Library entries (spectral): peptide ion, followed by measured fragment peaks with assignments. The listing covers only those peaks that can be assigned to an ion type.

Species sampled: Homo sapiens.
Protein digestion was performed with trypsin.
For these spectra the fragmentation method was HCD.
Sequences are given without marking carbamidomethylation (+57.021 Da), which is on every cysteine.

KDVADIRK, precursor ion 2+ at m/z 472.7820
129.103 / 54 = y1-H2O | 129.113 / 2 = imm. R | 130.087 / 1 = y1-NH3 | 187.109 / 2 = int. DV-CO
199.109 / 6 = b4-NH3(2+) | 215.104 / 2 = int. DV | 226.120 / 14 = b2-H2O | 227.104 / 14 = b2-NH3
244.131 / 17 = b2 | 270.193 / 2 = int. IR | 303.216 / 1 = y2 | 325.190 / 5 = b3-H2O
326.172 / 4 = b3-NH3 | 343.201 / 8 = b3 | 351.220 / 5 = y6(2+) | 399.273 / 2 = y3-NH3
399.728 / 2 = b7(2+) | 400.220 / 13 = y7-NH3(2+) | 408.735 / 29 = y7(2+) | 414.238 / 2 = b4
416.300 / 100 = y3 | 463.778 / 12 = precursor-H2O(2+) | 464.271 / 43 = precursor-NH3(2+) | 511.256 / 3 = b5-H2O
512.240 / 4 = b5-NH3 | 529.264 / 25 = b5 | 531.330 / 11 = y4 | 602.366 / 29 = y5
701.435 / 39 = y6 | 798.453 / 4 = b7 | 799.441 / 5 = y7-NH3 | 816.461 / 76 = y7
ID confidence: 0.99